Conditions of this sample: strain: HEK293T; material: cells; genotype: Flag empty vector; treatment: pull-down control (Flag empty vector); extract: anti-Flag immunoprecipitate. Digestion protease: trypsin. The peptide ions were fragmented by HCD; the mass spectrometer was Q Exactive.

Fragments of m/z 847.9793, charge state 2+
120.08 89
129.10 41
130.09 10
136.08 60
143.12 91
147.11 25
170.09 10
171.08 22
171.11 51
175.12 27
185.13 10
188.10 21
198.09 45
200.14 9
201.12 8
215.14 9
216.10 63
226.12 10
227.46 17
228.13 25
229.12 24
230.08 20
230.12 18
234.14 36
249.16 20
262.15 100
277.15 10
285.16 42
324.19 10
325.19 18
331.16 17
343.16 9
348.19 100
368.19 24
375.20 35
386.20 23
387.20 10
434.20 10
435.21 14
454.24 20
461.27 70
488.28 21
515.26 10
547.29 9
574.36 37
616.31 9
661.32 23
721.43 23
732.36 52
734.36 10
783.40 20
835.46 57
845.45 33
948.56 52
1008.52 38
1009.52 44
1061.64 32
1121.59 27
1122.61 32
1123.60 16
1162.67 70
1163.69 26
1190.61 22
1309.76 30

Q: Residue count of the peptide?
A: Peptide length = 15 residues.

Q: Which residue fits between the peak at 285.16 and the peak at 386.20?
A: Peak-to-peak difference 101.04; matches threonine (T), residue mass 101.05.

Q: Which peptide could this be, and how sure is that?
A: GINTFTLLNFLINSK, probability 99%

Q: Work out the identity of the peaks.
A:
- y3, 348.19
- a2, 143.12
- imm. F, 120.08
- y10, 1162.67
- y4, 461.27
- internal NT, 216.10
- y7, 835.46
- y8, 948.56
- b2, 171.11
- internal NT-H2O, 198.09
- b3, 285.16
- y1-H2O, 129.10
- y5, 574.36
- y2, 234.14
- internal LNF, 375.20
- y9, 1061.64
- y11, 1309.76
- b10, 1121.59
- internal IN, 228.13
- y1, 147.11
- b4-H2O, 368.19
- y6, 721.43
- b4, 386.20
- internal LLNF, 488.28
- internal NT-CO, 188.10
- y3-NH3, 331.16
- b5-H2O, 515.26
- y1-NH3, 130.09
- internal IN-CO, 200.14
- internal TL, 215.14
- b6-H2O, 616.31
Probable second peptide in the scan: DGSTATC(cam)VLAVDNILYIANLGDSR, 3+, precursor 846.76. Ions: y1 175.12, y2 262.15, y4 434.20, y6 661.32, y7 732.36, y8 845.45